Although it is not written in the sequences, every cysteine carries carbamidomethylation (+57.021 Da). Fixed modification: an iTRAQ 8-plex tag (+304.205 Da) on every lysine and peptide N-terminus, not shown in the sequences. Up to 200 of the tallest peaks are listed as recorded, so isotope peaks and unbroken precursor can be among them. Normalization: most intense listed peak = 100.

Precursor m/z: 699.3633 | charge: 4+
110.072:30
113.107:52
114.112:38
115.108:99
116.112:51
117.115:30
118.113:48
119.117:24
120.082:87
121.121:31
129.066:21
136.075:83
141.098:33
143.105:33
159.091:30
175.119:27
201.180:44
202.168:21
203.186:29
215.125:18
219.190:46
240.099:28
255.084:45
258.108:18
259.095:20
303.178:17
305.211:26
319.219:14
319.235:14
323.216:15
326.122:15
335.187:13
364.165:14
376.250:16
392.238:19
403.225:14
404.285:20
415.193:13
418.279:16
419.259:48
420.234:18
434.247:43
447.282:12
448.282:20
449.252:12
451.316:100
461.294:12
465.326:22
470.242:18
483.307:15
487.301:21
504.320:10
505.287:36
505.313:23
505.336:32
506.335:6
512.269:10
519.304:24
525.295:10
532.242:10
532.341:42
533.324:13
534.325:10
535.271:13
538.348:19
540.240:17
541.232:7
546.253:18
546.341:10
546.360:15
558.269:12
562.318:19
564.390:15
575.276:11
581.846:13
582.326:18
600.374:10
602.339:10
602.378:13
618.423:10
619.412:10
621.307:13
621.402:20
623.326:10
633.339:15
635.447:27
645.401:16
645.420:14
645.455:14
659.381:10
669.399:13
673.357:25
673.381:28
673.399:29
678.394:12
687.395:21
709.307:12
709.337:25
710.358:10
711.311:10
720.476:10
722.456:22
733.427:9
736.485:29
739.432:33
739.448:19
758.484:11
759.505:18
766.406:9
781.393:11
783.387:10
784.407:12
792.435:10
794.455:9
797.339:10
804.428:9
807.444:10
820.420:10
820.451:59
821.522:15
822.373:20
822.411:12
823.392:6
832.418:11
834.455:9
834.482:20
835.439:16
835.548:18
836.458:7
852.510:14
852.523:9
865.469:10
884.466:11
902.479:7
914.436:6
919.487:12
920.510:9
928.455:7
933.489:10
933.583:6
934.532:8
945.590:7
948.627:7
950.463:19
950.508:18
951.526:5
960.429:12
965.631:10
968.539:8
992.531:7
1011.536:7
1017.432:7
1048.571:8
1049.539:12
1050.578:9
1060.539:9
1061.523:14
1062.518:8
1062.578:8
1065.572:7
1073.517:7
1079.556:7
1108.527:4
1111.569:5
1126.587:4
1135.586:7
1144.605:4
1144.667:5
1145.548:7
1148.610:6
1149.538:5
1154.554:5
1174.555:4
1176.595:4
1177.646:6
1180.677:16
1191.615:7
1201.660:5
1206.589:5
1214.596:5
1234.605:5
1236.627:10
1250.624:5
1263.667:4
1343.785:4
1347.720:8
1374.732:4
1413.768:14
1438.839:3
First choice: SIPHILSQYSQSAQQLYNEGAR 99%
Monoisotopic mass: 2793.4353 Da
Error: -4.0 ppm
Bonds covered: 14 of 21
From protein: GDSL esterase/lipase (Ahy_A05g022561, A0A445D0X7)
Protein positions: 201-222
Taxon: Arachis hypogaea
Assigned peaks: 110.072 -> immonium H | 113.107 -> reporter | 114.112 -> reporter | 115.108 -> reporter | 116.112 -> reporter | 117.115 -> reporter | 118.113 -> reporter | 119.117 -> reporter | 121.121 -> reporter | 136.075 -> immonium Y | 175.119 -> y1+ | 303.178 -> y3+ | 305.211 -> cleaved tag | 392.238 -> b1+ | 415.193 -> y4-NH3+ | 483.307 -> b6++ | 505.336 -> b2+ | 506.335 -> b2+ M+1 | 546.253 -> y5+ | 575.276 -> y10++ | 581.846 -> b8-H2O++ | 602.378 -> b3+ | 709.337 -> y6+ | 739.448 -> b4+ | 822.411 -> y7+ | 852.510 -> b5+ | 950.463 -> y8+ | 1145.548 -> y20++ | 1149.538 -> y10+ | 1180.677 -> b8+ | 1413.768 -> b10-NH3+

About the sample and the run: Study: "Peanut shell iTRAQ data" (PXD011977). The sample analysed here came from Arachis hypogaea. Conditions of this sample: run type: fraction series; material: shell; extract: high-pH reversed-phase peptide fraction; itraq channels: mixed treatment conditions. Proteolytic enzyme: trypsin. The data come from TripleTOF 5600.